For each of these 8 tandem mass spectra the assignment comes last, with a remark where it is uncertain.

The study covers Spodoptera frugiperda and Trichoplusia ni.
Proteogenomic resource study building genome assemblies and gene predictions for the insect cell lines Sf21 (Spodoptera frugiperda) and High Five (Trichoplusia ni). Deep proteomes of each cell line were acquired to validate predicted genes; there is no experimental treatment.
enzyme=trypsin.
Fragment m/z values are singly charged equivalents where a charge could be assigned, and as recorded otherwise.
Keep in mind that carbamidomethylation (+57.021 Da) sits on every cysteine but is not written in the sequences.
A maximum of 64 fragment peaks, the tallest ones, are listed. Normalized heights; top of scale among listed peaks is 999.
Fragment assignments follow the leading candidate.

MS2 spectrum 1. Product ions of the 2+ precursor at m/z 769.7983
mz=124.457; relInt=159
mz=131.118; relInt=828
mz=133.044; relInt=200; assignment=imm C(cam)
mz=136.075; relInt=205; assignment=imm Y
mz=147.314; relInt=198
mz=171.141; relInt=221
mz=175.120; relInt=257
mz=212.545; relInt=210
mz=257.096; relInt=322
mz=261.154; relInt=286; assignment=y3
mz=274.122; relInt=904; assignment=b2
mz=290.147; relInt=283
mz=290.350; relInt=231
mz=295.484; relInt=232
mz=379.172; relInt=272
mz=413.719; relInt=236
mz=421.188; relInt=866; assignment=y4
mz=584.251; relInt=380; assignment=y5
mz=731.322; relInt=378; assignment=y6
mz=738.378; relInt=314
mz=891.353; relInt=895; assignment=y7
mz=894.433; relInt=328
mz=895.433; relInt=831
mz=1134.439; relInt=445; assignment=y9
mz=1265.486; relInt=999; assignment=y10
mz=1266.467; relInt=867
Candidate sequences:
- LCMDQCFYCGGK [99%]
Calculated monoisotopic mass: 1537.5822 Da; Share of listed intensity explained: 49%; Bonds covered: 7 of 11; Residues the ladder does not order: L1-C2, D4-Q5, G10-K12

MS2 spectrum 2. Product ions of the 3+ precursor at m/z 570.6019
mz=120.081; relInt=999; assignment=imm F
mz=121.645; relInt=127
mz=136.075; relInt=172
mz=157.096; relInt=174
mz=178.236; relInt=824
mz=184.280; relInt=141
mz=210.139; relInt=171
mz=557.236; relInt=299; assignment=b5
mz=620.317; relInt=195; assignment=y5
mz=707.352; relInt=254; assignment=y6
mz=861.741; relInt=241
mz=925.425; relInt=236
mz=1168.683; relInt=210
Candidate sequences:
- NDNNVVEAFSM[+15.9949]AVQR [60%]

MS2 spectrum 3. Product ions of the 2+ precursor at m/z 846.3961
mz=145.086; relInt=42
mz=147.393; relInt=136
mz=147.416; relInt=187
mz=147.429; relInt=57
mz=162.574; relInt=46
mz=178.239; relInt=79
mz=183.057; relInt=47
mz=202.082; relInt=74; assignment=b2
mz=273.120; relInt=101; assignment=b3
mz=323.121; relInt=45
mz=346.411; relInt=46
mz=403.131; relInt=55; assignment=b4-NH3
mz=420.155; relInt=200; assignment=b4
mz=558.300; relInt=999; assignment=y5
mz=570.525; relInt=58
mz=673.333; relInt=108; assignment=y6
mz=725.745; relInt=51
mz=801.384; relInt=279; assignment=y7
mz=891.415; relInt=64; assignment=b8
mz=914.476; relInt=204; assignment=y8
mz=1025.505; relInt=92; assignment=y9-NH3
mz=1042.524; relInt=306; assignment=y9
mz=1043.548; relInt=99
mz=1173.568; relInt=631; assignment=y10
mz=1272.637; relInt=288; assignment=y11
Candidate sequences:
- NSAM[+15.9949]VMQIQDPASQR [99%]
Calculated monoisotopic mass: 1690.7767 Da; Share of listed intensity explained: 79%; Bonds covered: 9 of 14; Residues the ladder does not order: N1-S2, P11-R15

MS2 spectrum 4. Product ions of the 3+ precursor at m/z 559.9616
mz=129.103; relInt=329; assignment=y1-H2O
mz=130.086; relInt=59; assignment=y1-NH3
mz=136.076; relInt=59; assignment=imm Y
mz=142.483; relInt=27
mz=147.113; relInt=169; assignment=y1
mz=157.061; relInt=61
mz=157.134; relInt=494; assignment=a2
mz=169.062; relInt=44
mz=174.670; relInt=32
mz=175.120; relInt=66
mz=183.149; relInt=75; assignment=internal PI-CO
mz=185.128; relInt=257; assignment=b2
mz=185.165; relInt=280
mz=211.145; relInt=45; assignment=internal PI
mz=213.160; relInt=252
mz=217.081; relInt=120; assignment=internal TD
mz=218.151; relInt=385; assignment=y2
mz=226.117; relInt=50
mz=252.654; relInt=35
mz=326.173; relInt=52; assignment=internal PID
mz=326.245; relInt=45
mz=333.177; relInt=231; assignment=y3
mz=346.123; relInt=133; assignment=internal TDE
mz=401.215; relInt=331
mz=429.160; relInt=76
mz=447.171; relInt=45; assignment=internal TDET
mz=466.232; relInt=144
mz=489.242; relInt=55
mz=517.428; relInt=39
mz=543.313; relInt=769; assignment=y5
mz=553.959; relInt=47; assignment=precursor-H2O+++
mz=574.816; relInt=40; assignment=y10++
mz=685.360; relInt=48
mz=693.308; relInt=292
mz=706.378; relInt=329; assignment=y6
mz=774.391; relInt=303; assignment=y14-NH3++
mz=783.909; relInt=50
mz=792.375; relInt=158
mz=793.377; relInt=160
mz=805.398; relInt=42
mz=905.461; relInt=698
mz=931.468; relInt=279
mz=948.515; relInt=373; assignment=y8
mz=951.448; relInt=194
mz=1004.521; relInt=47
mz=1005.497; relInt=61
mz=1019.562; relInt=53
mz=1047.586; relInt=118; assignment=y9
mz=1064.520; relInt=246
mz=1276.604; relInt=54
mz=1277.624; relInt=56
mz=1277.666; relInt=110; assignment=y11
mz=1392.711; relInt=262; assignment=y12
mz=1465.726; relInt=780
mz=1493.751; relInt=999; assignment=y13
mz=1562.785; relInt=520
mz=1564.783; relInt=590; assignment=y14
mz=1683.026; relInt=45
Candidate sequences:
- LATDETVNKYPIDAK [99%]
Calculated monoisotopic mass: 1676.8621 Da; Share of listed intensity explained: 55%; Bonds covered: 12 of 14; Residues the ladder does not order: N8-K9, P11-I12

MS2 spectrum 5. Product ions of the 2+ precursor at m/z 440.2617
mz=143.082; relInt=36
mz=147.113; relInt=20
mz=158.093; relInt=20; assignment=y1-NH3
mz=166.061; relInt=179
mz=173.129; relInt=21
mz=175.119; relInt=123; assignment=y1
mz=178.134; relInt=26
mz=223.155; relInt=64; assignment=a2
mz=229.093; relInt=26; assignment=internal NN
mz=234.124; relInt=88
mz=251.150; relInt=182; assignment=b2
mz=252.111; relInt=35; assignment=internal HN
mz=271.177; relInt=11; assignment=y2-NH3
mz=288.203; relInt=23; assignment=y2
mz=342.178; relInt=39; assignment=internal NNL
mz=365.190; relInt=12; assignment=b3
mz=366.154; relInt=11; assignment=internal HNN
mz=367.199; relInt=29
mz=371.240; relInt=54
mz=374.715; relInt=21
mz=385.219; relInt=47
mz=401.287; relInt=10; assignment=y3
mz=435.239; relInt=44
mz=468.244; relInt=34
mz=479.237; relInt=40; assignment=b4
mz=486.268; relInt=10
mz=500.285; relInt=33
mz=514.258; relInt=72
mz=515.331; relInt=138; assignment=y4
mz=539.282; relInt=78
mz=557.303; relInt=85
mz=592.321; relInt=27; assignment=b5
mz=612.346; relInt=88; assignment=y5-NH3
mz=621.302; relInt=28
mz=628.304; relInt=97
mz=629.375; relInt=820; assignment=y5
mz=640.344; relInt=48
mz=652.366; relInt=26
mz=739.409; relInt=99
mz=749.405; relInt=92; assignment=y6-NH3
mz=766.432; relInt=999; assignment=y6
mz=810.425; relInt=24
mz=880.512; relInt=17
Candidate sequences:
- IHNNLLR [99%]
Calculated monoisotopic mass: 878.5086 Da; Share of listed intensity explained: 69%; Bonds covered: 6 of 6; Residues the ladder does not order: none

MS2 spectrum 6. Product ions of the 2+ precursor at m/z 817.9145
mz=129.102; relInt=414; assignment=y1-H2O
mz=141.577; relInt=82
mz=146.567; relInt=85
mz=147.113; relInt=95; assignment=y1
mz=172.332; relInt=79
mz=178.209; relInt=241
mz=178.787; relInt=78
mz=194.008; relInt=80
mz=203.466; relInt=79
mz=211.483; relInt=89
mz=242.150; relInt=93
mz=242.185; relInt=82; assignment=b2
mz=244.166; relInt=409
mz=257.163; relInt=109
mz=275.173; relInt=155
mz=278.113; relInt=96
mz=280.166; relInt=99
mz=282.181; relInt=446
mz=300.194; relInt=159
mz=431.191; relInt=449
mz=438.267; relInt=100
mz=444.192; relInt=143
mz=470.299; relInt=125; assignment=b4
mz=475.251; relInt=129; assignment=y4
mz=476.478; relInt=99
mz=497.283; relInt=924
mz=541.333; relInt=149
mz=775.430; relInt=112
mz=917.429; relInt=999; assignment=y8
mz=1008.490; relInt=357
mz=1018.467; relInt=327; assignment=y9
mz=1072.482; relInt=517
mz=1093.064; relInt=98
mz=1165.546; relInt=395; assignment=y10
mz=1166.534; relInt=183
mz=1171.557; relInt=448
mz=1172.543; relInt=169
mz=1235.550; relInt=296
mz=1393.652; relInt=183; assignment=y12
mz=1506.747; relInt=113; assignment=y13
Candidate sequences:
- KLEVFTPTDENDVK [99%]
Calculated monoisotopic mass: 1633.8199 Da; Share of listed intensity explained: 31%; Bonds covered: 7 of 13; Residues the ladder does not order: E3-V4, P7-E10, N11-V13

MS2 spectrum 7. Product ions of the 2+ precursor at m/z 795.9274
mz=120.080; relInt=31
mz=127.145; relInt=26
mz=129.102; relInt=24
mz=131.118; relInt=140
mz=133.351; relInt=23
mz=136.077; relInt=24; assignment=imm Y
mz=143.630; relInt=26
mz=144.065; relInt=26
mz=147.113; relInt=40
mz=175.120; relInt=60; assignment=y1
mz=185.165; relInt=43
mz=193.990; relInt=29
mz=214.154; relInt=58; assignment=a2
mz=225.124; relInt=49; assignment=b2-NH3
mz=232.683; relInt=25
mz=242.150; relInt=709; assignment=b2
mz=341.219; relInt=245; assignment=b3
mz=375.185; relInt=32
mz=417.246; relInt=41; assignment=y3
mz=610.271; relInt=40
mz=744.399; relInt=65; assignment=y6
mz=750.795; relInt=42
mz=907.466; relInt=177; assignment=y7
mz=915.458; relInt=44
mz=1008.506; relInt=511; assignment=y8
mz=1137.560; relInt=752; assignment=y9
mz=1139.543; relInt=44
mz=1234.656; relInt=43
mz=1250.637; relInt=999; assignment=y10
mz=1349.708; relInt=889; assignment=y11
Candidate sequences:
- LQVLETYNNVLER [99%]
Calculated monoisotopic mass: 1589.8413 Da; Share of listed intensity explained: 87%; Bonds covered: 8 of 12; Residues the ladder does not order: L1-Q2, N8-V10, L11-E12

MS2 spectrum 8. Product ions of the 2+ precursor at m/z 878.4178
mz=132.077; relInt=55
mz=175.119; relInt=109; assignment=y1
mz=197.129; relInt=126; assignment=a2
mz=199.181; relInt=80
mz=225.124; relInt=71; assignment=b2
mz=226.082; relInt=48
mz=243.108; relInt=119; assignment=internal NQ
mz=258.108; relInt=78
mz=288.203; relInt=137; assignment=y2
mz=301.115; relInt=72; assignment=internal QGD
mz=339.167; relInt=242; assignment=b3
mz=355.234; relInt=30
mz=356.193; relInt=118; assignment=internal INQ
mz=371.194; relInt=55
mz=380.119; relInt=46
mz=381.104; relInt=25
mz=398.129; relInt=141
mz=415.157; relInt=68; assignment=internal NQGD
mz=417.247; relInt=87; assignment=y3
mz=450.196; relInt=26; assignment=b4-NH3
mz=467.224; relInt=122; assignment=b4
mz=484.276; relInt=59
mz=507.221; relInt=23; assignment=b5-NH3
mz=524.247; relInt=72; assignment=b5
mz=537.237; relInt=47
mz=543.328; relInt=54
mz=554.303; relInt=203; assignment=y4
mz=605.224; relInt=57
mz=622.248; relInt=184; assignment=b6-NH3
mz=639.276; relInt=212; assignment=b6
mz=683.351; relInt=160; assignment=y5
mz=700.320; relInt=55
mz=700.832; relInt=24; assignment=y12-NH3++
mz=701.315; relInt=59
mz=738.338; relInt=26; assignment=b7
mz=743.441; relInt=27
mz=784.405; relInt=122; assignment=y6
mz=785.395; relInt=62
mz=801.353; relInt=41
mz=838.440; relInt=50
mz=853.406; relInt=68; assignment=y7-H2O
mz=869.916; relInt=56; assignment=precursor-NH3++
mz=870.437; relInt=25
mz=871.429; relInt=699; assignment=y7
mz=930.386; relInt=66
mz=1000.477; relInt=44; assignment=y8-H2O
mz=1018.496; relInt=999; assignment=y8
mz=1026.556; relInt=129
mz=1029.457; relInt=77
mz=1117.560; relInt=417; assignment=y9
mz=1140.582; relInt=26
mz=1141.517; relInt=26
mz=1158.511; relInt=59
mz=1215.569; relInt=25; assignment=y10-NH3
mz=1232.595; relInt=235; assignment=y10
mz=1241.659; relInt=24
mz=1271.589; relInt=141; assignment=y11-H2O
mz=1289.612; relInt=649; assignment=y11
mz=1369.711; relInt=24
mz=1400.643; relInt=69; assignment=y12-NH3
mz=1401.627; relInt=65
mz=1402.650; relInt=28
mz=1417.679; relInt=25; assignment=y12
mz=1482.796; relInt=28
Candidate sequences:
- [-17.0265]-QINQGDVFSTEHELR [99%]
Calculated monoisotopic mass: 1754.8224 Da; Share of listed intensity explained: 78%; Bonds covered: 13 of 14; Residues the ladder does not order: Q1-I2